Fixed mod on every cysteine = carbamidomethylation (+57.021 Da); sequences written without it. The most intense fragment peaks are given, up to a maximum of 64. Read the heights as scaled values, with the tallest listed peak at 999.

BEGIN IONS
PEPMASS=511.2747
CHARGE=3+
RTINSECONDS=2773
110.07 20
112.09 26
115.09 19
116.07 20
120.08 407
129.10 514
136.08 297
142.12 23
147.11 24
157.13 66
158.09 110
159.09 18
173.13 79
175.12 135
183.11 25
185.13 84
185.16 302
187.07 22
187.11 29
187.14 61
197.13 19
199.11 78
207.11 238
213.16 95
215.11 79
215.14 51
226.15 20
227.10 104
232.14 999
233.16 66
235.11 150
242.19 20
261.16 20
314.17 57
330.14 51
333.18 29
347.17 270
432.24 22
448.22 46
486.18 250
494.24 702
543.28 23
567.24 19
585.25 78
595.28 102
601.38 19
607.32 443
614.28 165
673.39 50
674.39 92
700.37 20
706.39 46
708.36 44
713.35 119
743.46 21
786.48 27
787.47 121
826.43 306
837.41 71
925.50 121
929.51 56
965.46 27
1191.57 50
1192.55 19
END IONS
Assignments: 175.12 [y1+], 232.14 [y2+], 347.17 [y3+], 494.24 [y4+], 607.32 [y5+], 706.39 [y6+], 965.46 [y9+], 1191.57 [y11+], 213.16 [b2+], 826.43 [b8+], 925.50 [b9+], 158.09 [y1-NH3+], 215.11 [y2-NH3+], 330.14 [y3-NH3+], 708.36 [y13-NH3++], 185.16 [a2+], 199.11 [int. PE-CO], 226.15 [int. KP], 227.10 [int. PE], 233.16 [int. LF-CO], 242.19 [int. LK], 261.16 [int. LF], 486.18 [int. PESGD], 585.25 [int. PESGDV], 112.09 [imm R-NH3], 120.08 [imm F]
Match: VLKPESGDVLFDGR 0.99
Modifications: none; Elemental formula: C68H110N18O22; Calculated monoisotopic mass: 1530.8042 Da; Share of listed intensity explained: 63%; Backbone bonds with an ion: 9 of 13; Observed mass: 1530.802 Da; Stretches of unproven order: V1-L2, P4-E5, S6-D8
Looks chimeric with: LAEIFGSER (2+, m/z 511.27): 185.13 [b2+], 314.17 [b3+], 448.22 [y4+], 595.28 [y5+], 837.41 [y7+]

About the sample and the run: Sample: Microbacterium sp. Recorded for this sample: strain: HG3. Protein digestion was performed with trypsin. Instrument used: Q Exactive HF.